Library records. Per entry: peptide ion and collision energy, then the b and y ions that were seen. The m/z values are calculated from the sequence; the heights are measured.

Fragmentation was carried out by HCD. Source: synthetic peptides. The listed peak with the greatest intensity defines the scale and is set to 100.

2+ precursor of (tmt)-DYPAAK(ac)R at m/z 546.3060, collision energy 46
747.41   100 [y6]
345.20   77 [b1]
175.12   65 [y1]
508.26   50 [b2]
676.35   41 [b4]
584.35   31 [y5]
605.31   16 [b3]
487.30   7 [y4]
416.26   6 [y3]
292.68   2 [y5²⁺]

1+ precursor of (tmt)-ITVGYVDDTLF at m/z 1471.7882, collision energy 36
444.30   100 [b2]
600.39   92 [b4]
343.25   65 [b1]
763.46   56 [b5]
543.37   40 [b3]
1092.58   39 [b8]
977.55   22 [b7]
862.52   13 [b6]
1193.63   7 [b9]
1306.71   1 [b10]

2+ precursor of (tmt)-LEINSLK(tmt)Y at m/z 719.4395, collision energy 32
628.90   100 [b7²⁺]
472.30   66 [b2]
1095.62   63 [y7]
853.50   50 [y5]
343.25   44 [b1]
966.58   43 [y6]
539.34   32 [y2]
786.46   29 [b5]
585.38   27 [b3]
699.42   25 [b4]
739.46   23 [y4]
899.54   23 [b6]
652.42   16 [y3]

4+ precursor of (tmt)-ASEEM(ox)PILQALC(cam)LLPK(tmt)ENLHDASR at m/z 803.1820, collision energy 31
793.36   100 [b5]
1104.11   64 [y17²⁺]
1047.57   60 [y16²⁺]
891.48   58 [y13²⁺]
983.54   57 [y15²⁺]
698.38   53 [y10²⁺]
948.02   52 [y14²⁺]
811.46   21 [y12²⁺]
1003.50   21 [b7]
646.32   19 [b4]
754.92   19 [y11²⁺]
1116.58   14 [b8]
1209.18   11 [y19²⁺]
806.46   9 [y19³⁺]
1395.75   9 [y10]
333.19   8 [y3]
517.28   7 [b3]
632.35   6 [y14³⁺]
736.41   5 [y17³⁺]
465.92   4 [y10³⁺]
656.03   4 [y15³⁺]
1160.65   4 [y18²⁺]
448.22   3 [y4]
585.27   3 [y5]
594.66   3 [y13³⁺]
698.72   3 [y16³⁺]
1244.64   3 [b9]
1315.68   3 [b10]
175.12   2 [y1]
1428.76   2 [b11]
301.21   1 [b1]
388.24   1 [b2]
503.62   1 [y11³⁺]
855.47   1 [y20³⁺]
1012.54   1 [b23³⁺]
1508.84   1 [y11]

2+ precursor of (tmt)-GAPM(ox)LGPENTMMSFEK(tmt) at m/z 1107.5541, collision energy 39
358.23   100 [b2]
376.28   66 [y1]
287.19   57 [b1]
739.42   37 [y4]
652.39   34 [y3]
870.46   30 [y5]
505.32   26 [y2]
1001.50   21 [y6]
1499.71   18 [y11]
1442.69   14 [y10]
455.28   12 [b3]
602.32   12 [b4]
1102.55   11 [y7]
1216.59   9 [y8]
715.40   8 [b5]
772.42   7 [b6]
1612.79   6 [y12]

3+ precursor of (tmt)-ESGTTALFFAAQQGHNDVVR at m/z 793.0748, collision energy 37
776.40   100 [b6]
889.48   91 [b7]
1036.55   41 [b8]
796.41   38 [y7]
175.12   32 [y1]
705.36   29 [b5]
1123.56   29 [y10]
1194.60   26 [y11]
373.26   22 [y3]
1052.52   22 [y9]
924.46   21 [y8]
1341.67   16 [y12]
602.33   15 [y5]
739.38   13 [y6]
488.28   8 [y4]
604.31   8 [b4]
1183.62   8 [b9]
274.19   7 [y2]
1254.66   7 [b10]
359.21   6 [b1]
1488.73   6 [y13]
1325.69   5 [b11]
562.28   4 [y10²⁺]
446.24   3 [b2]
398.71   2 [y7²⁺]

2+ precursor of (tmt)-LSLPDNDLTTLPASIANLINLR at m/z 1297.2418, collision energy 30
543.37   100 [b3]
1181.70   100 [y11]
755.45   57 [b5]
430.29   43 [b2]
984.52   43 [b7]
1412.78   43 [b11]
1609.96   43 [y15]
343.25   29 [b1]
1839.03   29 [y17]
1097.60   14 [b8]
1294.78   14 [y12]
1395.83   14 [y13]
1496.88   14 [y14]

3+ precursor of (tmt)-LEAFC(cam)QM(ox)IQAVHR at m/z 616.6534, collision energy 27
610.34   100 [y5]
690.40   76 [b4]
723.43   53 [y6]
482.28   51 [y4]
543.33   46 [b3]
312.18   39 [y2]
175.12   30 [y1]
411.25   25 [y3]
850.43   24 [b5]
870.46   18 [y7]
978.49   17 [b6]
579.78   14 [y9²⁺]
435.73   13 [y7²⁺]
362.22   11 [y6²⁺]
837.42   9 [b12²⁺]
1125.53   9 [b7]
305.67   8 [y5²⁺]
472.30   8 [b2]
499.76   8 [y8²⁺]
998.52   7 [y8]
343.25   3 [b1]
1238.61   3 [b8]
653.31   2 [y10²⁺]
1158.55   2 [y9]

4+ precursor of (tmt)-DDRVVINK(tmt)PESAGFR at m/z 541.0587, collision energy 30
606.35   100 [y14³⁺]
345.20   47 [b1]
568.00   28 [y13³⁺]
614.02   19 [b13³⁺]
663.04   15 [b14³⁺]
542.32   14 [b10³⁺]
308.67   13 [b3²⁺]
617.84   11 [y9²⁺]
460.22   10 [b2]
674.38   10 [y10²⁺]
175.12   9 [y1]
466.95   9 [b8³⁺]
723.92   8 [y11²⁺]
773.45   8 [y12²⁺]
595.01   7 [b12³⁺]
763.37   7 [y7]
560.82   5 [y8²⁺]
382.19   4 [y7²⁺]
571.33   4 [b11³⁺]
407.73   3 [b5²⁺]
358.20   2 [b4²⁺]
464.28   2 [b6²⁺]
521.30   1 [b7²⁺]
920.52   1 [b13²⁺]